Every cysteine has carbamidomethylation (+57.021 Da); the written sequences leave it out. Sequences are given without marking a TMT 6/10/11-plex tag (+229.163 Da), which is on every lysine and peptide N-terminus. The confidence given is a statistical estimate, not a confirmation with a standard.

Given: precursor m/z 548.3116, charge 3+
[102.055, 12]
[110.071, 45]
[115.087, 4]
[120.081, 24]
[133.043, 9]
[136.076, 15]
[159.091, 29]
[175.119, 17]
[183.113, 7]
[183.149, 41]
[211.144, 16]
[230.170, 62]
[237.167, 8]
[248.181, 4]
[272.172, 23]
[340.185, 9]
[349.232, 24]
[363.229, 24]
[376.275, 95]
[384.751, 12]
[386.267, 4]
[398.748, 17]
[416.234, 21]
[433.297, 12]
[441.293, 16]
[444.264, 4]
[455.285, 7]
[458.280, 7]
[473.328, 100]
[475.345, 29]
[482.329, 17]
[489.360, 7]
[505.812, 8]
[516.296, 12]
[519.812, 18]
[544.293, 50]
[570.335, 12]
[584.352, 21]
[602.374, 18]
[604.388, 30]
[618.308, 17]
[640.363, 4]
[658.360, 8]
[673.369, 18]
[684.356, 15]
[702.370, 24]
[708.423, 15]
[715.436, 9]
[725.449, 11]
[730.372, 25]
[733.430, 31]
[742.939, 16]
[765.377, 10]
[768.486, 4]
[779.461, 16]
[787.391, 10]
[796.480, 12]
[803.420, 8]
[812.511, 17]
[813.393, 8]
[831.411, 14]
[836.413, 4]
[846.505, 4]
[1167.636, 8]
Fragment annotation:
ion	m/z
y1 +K	376.275
y2 +P	473.328
y2 2+	237.167
y3 +E	602.374
y5 +PI	812.511
b2 +GE	416.234
b3 +Q	544.293
b4 +W	730.372
b5 +T	831.411
a3	516.296
a5	803.420
internal PIE	340.185
immonium E	102.055
immonium W	159.091
cleaved tag	230.170
Hits:
1) GEQWTPIEPK | firm, 99%
Monoisotopic mass: 1641.9132 Da
Error: -0.1 ppm
Share of listed intensity explained: 40%
Cleavages seen: 7 of 9
Source protein: Cytochrome b-245 light chain (CYBA, P13498)
Protein's organism: Homo sapiens
Order not shown by the fragments: G1-E2, P6-I7

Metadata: Derived from Homo sapiens. Recorded for this sample: run type: fraction series; material: synovial tissue; mixed groups: rheumatoid arthritis pools and osteoarthritis pools; extract: high pH reversed-phase peptide fraction. Protein digestion was performed with trypsin. These are HCD spectra acquired on Q Exactive.